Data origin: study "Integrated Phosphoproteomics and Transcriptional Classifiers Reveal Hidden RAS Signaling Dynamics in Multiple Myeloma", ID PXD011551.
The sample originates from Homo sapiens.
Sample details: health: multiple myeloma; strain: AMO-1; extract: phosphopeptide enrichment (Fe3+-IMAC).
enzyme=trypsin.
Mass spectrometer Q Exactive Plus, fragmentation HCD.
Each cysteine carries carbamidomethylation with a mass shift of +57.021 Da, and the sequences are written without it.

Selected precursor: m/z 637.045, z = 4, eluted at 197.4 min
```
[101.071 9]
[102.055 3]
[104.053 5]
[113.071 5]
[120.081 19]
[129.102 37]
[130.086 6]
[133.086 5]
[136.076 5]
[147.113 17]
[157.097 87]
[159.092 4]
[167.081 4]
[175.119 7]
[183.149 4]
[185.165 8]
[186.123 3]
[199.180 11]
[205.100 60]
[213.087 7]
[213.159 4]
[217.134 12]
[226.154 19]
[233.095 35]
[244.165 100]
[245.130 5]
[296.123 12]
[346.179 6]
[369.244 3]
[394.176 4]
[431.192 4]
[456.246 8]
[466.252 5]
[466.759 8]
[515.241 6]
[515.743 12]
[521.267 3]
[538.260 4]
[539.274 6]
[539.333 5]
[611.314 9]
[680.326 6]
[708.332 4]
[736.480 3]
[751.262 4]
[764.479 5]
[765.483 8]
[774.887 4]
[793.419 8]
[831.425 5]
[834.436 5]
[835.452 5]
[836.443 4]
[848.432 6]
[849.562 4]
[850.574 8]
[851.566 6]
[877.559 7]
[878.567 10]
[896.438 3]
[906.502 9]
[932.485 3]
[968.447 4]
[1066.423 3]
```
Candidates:
1) TMIIS(ph)PERLDPFADGGKT(ph)PDPK, probability 0.90
Intensity explained: 48%
Cleavages seen: 5 of 21
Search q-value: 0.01
Species: Homo sapiens
Precursor neutral mass: 2544.151 Da
Fragment annotation:
immonium E	102.06
immonium M	104.05
immonium F	120.08
y1-18	129.10
y1-17	130.09
y1	147.11
a2	205.10
y2-18	226.15
b2	233.10
y2	244.17
b3	346.18
IIS(ph) internal	394.18
y8-18^2+	431.19
y4	456.25
PERLD internal	611.31
y9-98	896.44